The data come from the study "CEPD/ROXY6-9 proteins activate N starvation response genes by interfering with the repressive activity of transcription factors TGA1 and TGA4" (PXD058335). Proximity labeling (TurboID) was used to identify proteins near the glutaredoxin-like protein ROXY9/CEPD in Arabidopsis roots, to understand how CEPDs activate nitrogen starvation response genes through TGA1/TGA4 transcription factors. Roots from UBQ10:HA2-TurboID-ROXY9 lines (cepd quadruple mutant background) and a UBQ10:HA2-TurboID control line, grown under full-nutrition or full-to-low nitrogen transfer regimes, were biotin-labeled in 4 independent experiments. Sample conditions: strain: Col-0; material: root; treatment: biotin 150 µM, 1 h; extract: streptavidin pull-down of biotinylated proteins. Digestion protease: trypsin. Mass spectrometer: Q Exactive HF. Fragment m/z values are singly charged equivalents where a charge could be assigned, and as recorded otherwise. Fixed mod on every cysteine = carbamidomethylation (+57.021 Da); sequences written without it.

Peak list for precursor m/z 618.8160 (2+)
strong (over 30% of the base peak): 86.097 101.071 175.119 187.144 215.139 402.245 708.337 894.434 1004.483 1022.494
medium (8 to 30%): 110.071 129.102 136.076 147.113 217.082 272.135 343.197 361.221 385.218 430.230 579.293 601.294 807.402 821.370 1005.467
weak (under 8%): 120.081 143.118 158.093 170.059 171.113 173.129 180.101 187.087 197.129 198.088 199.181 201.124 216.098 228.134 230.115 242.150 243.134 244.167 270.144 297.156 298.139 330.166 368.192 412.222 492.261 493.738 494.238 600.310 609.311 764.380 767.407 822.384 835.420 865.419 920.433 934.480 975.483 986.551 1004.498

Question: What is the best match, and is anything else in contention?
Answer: TLQSVESMSVR
Est. probability: 99%

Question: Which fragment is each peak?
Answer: 175.119 (y1) | 361.221 (y3) | 492.261 (y4) | 579.293 (y5) | 708.337 (y6) | 807.402 (y7) | 894.434 (y8) | 1022.494 (y9) | 215.139 (b2) | 343.197 (b3) | 430.230 (b4) | 158.093 (y1-NH3) | 1004.483 (y9-H2O) | 1005.467 (y9-NH3) | 197.129 (b2-H2O) | 412.222 (b4-H2O) | 187.144 (a2) | 198.088 (int QS-H2O) | 216.098 (int QS) | 217.082 (int ES) | 242.150 (int LQ) | 86.097 (imm. L/I) | 101.071 (imm. Q)